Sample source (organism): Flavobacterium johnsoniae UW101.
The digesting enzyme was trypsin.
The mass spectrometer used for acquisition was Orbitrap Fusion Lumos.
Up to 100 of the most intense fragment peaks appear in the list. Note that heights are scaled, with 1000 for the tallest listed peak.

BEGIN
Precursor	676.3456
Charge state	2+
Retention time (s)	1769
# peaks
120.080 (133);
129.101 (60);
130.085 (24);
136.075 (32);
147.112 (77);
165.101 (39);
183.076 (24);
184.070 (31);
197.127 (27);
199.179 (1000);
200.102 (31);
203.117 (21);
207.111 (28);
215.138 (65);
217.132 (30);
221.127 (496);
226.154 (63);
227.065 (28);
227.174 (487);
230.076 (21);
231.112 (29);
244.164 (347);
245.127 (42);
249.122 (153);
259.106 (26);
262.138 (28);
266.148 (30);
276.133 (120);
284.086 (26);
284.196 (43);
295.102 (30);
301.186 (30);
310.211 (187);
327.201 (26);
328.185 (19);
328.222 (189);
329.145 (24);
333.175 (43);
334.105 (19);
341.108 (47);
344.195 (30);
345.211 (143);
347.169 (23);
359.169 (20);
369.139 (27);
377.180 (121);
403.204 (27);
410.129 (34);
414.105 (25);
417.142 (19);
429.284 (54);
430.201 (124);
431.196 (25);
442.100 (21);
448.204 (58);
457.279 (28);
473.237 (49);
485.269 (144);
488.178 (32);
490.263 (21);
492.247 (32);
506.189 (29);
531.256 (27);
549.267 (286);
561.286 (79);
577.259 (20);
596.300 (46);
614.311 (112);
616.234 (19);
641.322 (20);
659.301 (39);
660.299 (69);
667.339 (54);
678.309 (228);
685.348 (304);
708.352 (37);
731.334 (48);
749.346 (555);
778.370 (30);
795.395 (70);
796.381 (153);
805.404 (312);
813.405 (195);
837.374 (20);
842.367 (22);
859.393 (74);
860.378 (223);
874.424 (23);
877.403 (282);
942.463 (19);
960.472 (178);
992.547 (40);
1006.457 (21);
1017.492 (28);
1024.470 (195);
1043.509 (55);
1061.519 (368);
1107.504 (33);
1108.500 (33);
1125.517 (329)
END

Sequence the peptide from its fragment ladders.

At charge 2+, a precursor m/z of 676.3456 gives a neutral mass of 1350.677 Da.

y ladder from the C-terminus, baseline water + proton = 19.018:
y1 147.112: +128.094 = K
y2 244.164: +97.052 = P
y3 345.211: +101.047 = T
y4 492.247: +147.036 = M(+15.99)
y5 549.267: +57.020 = G
y6 678.309: +129.042 = E
y7 749.346: +71.037 = A
y8 877.403: +128.057 = Q
y9 1024.470: +147.067 = F
y10 1125.517: +101.047 = T
How far from the last y ion to MH+? 226.17 = a mass that would fit L/I + L/I

The b series goes from the N-terminus, and its starting value is a proton (1.007):
b2 227.174: +226.167 = a mass that would fit L/I + L/I
b3 328.222: +101.048 = T

Together the steps give [226.167]TFQAEGM(+15.99)TPK, with each open stretch written as its mass.

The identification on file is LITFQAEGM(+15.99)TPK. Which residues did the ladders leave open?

LI weighs 226.168, for the gap of 226.167.
The peptide's calculated mass is 1350.685 Da.

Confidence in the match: 0.99
Annotation:
* 120.08 = imm F
* 129.10 = y(1)-H2O
* 130.09 = y(1)-NH3
* 147.11 = y(1)
* 197.13 = IT-H2O internal
* 199.18 = a(2)
* 200.10 = QA internal
* 215.14 = IT internal
* 221.13 = TF-CO internal
* 226.15 = y(2)-H2O
* 227.17 = b(2)
* 231.11 = TF-H2O internal
* 244.16 = y(2)
* 249.12 = TF internal
* 276.13 = FQ internal
* 310.21 = b(3)-H2O
* 327.20 = y(3)-H2O
* 328.19 = y(3)-NH3
* 328.22 = b(3)
* 329.15 = QAE internal
* 334.11 = EGM(+15.99) internal
* 345.21 = y(3)
* 347.17 = FQA internal
* 359.17 = TFQ-H2O internal
* 377.18 = TFQ internal
* 430.20 = y(8)-H2O^2+
* 457.28 = b(4)-H2O
* 485.27 = y(5)-CH4SO
* 490.26 = ITFQ internal
* 492.25 = y(4)
* 531.26 = y(5)-H2O
* 549.27 = y(5)
* 614.31 = y(6)-CH4SO
* 660.30 = y(6)-H2O
* 667.34 = precursor-H2O^2+
* 678.31 = y(6)
* 685.35 = y(7)-CH4SO
* 731.33 = y(7)-H2O
* 749.35 = y(7)
* 813.41 = y(8)-CH4SO
* 859.39 = y(8)-H2O
* 860.38 = y(8)-NH3
* 877.40 = y(8)
* 960.47 = y(9)-CH4SO
* 1006.46 = y(9)-H2O
* 1024.47 = y(9)
* 1061.52 = y(10)-CH4SO
* 1107.50 = y(10)-H2O
* 1108.50 = y(10)-NH3
* 1125.52 = y(10)